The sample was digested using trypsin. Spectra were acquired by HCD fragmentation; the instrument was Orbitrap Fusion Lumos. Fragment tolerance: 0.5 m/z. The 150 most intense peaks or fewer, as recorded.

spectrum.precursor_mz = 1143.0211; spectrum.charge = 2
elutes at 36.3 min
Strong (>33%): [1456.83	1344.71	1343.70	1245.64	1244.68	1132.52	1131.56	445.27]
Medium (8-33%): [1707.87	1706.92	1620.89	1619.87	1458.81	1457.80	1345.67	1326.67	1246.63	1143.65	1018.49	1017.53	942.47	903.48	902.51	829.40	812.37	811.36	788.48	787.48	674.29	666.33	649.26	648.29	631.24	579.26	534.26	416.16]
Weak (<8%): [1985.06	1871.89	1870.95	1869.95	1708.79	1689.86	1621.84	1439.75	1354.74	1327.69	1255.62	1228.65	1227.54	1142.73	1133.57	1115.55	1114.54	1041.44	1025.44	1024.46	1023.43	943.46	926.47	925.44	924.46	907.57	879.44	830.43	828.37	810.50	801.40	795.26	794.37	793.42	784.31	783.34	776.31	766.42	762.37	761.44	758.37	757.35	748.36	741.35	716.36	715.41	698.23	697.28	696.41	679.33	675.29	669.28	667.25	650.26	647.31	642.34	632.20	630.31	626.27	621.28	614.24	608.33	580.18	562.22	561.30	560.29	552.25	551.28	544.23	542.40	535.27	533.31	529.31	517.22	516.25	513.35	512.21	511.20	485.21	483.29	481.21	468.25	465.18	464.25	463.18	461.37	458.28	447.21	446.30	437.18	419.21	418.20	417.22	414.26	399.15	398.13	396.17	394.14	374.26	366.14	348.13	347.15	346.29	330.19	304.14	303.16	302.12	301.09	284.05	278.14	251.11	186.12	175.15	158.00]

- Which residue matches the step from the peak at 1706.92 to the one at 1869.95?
  A difference of 163.03 is observed; it matches tyrosine (Y), residue mass 163.06.

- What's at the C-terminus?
  The residue is arginine (R).

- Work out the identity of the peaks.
  1343.70  y12+
1244.68  y11+
1131.56  y10+
1344.71  y12+ M+1
1245.64  y11+ M+1
1456.83  y13+
1132.52  y10+ M+1
445.27  y4+
1457.80  y13+ M+1
902.51  y8+
1706.92  y15+
1707.87  y15+ M+1
1619.87  y14+
787.48  y7+
1620.89  y14+ M+1
416.16  b4+
1017.53  y9+
648.29  b6-H2O+
674.29  y6+
829.40  b7+
812.37  b7-NH3+
811.36  b7-H2O+
903.48  y8+ M+1
942.47  b8+
1326.67  y12-NH3+
666.33  b6+
788.48  y7+ M+1
579.26  b5+
1018.49  y9+ M+1
925.44  b8-NH3+
560.29  y5+
175.15  y1+
374.26  y3+
186.12  b2+
446.30  y4+ M+1
830.43  b7+ M+1
551.28  a5+
562.22  b5-NH3+
1114.54  y10-NH3+
943.46  b8+ M+1
1869.95  y16+
399.15  b4-NH3+
1327.69  y12-NH3+ M+1
1041.44  b9+
301.09  b3+
667.25  b6+ M+1
675.29  y6+ M+1
1024.46  b9-NH3+
1870.95  y16+ M+1
924.46  b8-H2O+
1689.86  y15-NH3+
580.18  b5+ M+1
1023.43  b9-H2O+
810.50  y14++
542.40  y5-H2O+
1115.55  y10-NH3+ M+1
417.22  b4+ M+1
1439.75  y13-NH3+
398.13  b4-H2O+
1025.44  b9-NH3+ M+1
1985.06  y17+
801.40  a7+
926.47  b8-NH3+ M+1

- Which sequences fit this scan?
  NADDYSYIVINDDLNDAAQR, probability 99%

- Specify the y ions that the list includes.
  y1, y3, y4, y5, y6, y7, y8, y9, y10, y11, y12, y13, y14, y15, y16 and y17.

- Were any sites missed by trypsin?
  Zero missed sites.